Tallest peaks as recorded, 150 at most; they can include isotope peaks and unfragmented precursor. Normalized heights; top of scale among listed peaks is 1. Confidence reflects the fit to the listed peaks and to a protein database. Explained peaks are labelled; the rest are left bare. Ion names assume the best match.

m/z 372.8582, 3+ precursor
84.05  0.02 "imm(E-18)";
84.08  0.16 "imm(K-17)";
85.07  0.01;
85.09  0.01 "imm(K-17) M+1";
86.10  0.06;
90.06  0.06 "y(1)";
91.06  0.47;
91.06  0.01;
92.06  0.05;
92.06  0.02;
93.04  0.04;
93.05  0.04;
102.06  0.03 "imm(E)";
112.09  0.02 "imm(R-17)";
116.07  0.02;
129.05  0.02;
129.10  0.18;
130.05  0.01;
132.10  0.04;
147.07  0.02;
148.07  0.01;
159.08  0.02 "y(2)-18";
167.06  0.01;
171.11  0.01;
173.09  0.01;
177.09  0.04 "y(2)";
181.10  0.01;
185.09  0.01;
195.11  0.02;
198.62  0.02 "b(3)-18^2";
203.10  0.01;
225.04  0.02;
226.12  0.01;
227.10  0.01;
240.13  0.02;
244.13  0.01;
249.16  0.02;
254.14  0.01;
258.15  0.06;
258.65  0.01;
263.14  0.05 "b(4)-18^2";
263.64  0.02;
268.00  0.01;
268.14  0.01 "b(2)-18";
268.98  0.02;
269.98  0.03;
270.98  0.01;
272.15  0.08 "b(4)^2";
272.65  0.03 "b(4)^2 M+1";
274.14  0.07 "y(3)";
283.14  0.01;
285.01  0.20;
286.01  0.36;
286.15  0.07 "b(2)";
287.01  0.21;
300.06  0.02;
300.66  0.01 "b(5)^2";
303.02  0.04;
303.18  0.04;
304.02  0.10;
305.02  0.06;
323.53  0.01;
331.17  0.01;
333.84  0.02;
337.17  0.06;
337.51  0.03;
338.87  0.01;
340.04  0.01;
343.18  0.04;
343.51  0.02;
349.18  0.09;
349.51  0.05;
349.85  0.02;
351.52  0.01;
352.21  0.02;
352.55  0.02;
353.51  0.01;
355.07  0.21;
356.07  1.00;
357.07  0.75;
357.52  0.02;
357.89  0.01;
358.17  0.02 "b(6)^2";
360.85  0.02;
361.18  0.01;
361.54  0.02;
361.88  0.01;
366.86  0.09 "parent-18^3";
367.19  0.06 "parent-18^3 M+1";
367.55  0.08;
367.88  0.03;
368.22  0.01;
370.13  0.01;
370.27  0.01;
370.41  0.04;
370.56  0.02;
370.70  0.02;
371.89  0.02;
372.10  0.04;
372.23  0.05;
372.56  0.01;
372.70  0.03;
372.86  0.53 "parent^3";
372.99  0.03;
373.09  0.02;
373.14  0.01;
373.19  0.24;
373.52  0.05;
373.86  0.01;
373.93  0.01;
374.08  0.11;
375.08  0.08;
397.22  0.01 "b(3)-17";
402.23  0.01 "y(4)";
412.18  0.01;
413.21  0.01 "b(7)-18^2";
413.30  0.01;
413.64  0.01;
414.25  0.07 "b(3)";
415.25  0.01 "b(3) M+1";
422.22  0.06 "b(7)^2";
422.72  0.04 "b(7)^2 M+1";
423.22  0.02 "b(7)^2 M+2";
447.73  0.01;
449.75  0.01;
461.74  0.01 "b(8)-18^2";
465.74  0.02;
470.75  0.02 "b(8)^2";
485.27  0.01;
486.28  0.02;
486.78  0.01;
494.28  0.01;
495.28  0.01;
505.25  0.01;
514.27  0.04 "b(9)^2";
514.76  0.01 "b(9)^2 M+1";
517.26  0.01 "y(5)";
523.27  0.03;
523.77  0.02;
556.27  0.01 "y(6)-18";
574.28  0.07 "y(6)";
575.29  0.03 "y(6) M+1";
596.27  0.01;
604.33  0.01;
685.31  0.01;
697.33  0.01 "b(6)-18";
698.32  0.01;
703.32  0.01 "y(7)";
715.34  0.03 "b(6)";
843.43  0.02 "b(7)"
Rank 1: REKEGDKPSA
ID confidence: 0.90
Modified residues: none; Molecular formula: C45H77N15O18; Calculated mass: 1115.5571 Da; Precursor mass error: -3.9 ppm; Backbone bonds with an ion: 8 of 9; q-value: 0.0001; Protein: Ornithine decarboxylase antizyme 1 (OAZ1, P54368); Precursor neutral mass: 1115.553 Da; Order not fixed by the main ion series: R1-E2

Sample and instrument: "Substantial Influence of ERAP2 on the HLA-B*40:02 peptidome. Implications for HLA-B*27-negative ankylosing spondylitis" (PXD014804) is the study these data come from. The sample was prepared from Homo sapiens. The sample: strain: HMy2.C1R transfected with HLA-B*40:02; material: B lymphoblastoid cells; extract: HLA class I-bound peptides (W6/32 immunoaffinity, acid elution). The workflow contained no protease digestion step. The mass spectrometer used was Q Exactive, with HCD as the fragmentation method.